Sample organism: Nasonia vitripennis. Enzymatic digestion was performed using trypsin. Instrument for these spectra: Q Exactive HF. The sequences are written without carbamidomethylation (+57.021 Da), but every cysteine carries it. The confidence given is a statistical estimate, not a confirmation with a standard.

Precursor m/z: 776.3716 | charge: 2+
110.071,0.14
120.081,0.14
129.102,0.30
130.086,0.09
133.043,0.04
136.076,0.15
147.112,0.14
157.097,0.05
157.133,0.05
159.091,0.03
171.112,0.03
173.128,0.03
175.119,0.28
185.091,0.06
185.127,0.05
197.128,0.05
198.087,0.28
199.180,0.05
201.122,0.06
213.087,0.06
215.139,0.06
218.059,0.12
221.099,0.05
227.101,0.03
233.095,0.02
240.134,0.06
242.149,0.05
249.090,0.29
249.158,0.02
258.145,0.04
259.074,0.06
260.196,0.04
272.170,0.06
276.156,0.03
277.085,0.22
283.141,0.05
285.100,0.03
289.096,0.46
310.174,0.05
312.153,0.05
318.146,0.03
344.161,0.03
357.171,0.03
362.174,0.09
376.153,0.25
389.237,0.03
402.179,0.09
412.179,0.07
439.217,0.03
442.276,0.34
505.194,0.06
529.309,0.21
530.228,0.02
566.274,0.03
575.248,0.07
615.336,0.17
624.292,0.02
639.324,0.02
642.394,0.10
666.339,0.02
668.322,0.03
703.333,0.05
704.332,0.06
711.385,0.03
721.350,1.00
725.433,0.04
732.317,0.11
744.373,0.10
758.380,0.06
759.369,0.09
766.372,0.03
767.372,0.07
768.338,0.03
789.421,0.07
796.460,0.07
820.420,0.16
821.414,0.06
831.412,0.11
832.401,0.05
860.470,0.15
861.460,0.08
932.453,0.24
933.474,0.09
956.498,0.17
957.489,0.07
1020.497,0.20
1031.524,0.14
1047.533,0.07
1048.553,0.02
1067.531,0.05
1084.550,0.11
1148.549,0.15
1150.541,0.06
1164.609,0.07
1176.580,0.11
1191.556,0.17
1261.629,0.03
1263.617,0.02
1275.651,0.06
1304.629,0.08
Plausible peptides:
1. M(ox)EVENLVPGQEYK (0.99)
PTMs: oxidation on M1
Chemical formula: C67H106N16O24S
Backbone bonds with an ion: 9 of 12
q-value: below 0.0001
Observed mass: 1550.729 Da
Marked peaks: 147.112 (y1); 310.174 (y2); 439.217 (y3); 624.292 (y5); 721.350 (y6); 820.420 (y7); 1047.533 (y9); 1176.580 (y10); 1275.651 (y11); 277.085 (b2); 376.153 (b3); 505.194 (b4); 732.317 (b6); 129.102 (y1-H2O); 130.086 (y1-NH3); 703.333 (y6-H2O); 704.332 (y6-NH3); 213.087 (b2-CH4SO); 259.074 (b2-H2O); 312.153 (b3-CH4SO); 668.322 (b6-CH4SO); 249.090 (a2); 744.373 (prec-CH4SO++); 767.372 (prec-H2O++); 283.141 (internal PGQ); 412.179 (internal PGQE); 136.076 (imm. Y)
Another precursor seems to contribute: GCALQCAM(ox)LSPAVR (2+, m/z 775.37): 175.119 (y1); 218.059 (b2); 289.096 (b3); 402.179 (b4); 442.276 (y4); 529.309 (y5); 642.394 (y6); 789.421 (y7); 1020.497 (y9); 1148.549 (y10); 1261.629 (y11)